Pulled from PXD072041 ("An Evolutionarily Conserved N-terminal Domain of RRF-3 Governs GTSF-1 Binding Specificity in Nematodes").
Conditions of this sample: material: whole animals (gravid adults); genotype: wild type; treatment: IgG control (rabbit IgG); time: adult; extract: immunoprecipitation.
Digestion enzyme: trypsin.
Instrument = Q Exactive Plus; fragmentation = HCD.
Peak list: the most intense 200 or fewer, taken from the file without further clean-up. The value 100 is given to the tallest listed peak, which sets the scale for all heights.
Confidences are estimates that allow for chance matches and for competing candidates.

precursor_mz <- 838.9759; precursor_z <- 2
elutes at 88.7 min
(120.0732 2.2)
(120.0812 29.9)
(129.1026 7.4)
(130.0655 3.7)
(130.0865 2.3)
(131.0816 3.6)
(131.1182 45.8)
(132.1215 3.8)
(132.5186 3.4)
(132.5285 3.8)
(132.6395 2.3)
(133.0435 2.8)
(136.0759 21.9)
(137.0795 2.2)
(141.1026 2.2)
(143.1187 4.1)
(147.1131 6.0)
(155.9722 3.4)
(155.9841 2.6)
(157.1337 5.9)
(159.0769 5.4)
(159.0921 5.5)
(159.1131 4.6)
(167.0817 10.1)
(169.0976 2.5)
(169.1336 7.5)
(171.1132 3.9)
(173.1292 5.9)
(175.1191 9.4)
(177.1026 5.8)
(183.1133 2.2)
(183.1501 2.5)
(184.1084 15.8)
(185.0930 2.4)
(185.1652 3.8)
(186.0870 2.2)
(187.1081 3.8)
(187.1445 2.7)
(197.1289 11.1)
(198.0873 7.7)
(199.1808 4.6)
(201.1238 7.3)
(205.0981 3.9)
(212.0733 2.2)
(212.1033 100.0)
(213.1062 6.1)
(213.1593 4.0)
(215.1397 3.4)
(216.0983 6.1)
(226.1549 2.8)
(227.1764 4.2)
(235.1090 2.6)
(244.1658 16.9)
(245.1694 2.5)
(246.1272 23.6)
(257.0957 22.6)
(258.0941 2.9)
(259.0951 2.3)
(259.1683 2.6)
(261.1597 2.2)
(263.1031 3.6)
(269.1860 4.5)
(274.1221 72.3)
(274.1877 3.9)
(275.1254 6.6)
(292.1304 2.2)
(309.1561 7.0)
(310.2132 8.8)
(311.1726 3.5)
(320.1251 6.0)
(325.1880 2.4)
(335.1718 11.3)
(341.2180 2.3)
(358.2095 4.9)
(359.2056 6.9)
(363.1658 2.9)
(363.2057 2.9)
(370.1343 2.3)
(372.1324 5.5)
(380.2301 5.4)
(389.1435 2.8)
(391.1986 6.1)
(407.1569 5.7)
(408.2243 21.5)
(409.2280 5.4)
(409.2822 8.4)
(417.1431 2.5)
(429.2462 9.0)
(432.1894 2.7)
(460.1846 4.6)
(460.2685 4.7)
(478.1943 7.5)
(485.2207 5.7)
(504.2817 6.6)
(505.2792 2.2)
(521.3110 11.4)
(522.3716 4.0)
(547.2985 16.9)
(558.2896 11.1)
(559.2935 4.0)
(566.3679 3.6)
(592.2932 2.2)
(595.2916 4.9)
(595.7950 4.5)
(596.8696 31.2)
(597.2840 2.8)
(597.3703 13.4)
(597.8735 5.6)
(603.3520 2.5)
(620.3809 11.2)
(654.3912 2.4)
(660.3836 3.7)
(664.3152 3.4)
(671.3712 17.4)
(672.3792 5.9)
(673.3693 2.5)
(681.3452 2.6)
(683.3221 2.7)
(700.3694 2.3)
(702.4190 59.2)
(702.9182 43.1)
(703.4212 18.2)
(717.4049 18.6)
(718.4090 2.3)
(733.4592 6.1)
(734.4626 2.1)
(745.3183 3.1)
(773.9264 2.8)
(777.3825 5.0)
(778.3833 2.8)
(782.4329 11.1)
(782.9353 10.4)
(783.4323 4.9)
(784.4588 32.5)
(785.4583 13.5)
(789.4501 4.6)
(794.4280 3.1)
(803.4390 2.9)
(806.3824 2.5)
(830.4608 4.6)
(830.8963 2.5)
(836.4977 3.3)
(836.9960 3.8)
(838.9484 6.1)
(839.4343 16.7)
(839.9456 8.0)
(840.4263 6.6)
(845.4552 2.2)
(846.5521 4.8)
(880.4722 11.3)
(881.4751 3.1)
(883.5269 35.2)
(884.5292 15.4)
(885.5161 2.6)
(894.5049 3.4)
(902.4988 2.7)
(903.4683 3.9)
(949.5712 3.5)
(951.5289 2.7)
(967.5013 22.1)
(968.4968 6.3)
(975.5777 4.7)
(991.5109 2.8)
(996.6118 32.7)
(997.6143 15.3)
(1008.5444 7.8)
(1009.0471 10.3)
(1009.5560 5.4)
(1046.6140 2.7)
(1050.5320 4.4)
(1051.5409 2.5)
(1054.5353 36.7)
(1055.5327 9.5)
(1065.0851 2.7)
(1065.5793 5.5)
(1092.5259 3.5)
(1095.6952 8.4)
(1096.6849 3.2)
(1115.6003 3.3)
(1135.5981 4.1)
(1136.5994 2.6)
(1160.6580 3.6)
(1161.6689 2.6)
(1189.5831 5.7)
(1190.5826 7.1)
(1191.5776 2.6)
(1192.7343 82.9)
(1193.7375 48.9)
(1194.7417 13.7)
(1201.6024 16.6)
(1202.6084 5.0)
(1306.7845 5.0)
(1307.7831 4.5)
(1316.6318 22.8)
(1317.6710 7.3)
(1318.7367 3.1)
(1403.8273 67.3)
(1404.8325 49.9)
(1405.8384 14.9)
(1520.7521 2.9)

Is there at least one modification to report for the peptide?
Reportable modification: yes; carbamidomethylation on C2.

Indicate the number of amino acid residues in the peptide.
Peptide length = 15 residues.

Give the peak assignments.
129.1026	y1-H2O
130.0865	y1-NH3
133.0435	C(cam) immonium
147.1131	y1
169.1336	int. PV-CO
184.1084	int. PN-CO
185.1652	int. VL-CO
186.0870	int. AN
197.1289	int. PV
199.1808	int. II-CO
212.1033	int. PN
213.1062	int. PN iso1
213.1593	int. VL
226.1549	y2-H2O
227.1764	int. II
244.1658	y2
245.1694	y2 iso1
246.1272	a2
274.1221	b2
275.1254	b2 iso1
309.1561	int. PNP
310.2132	int. PVL
311.1726	int. NPV
358.2095	y3
372.1324	int. C[+57.0215]PN
408.2243	int. PNPV
409.2280	int. PNPV iso1
409.2822	int. PVLV
429.2462	y4
485.2207	b4
521.3110	int. PNPVL
558.2896	y5
559.2935	y5 iso1
596.8696	y11^2+
597.3703	y11^2+ iso1
597.8735	y11^2+ iso2
620.3809	int. PNPVLV
664.3152	b6-NH3
671.3712	y6
672.3792	y6 iso1
681.3452	b6
702.4190	y13^2+
702.9182	y13^2+ iso1
703.4212	y13^2+ iso2
773.9264	y14-NH3^2+
782.4329	y14^2+
782.9353	y14^2+ iso1
783.4323	y14^2+ iso2
784.4588	y7
785.4583	y7 iso1
794.4280	b7
830.4608	parent-NH3^2+
883.5269	y8
884.5292	y8 iso1
996.6118	y9
997.6143	y9 iso1
1192.7343	y11
1193.7375	y11 iso1
1194.7417	y11 iso2
1306.7845	y12
1307.7831	y12 iso1
1403.8273	y13
1404.8325	y13 iso1
1405.8384	y13 iso2

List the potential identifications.
1. LC[+57.0215]PNPVLVIIEANPK (prob. 0.99)

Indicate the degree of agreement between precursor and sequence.
Calc. m/z 838.9738, error +2.5 ppm.

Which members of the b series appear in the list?
b2, b4, b6 and b7.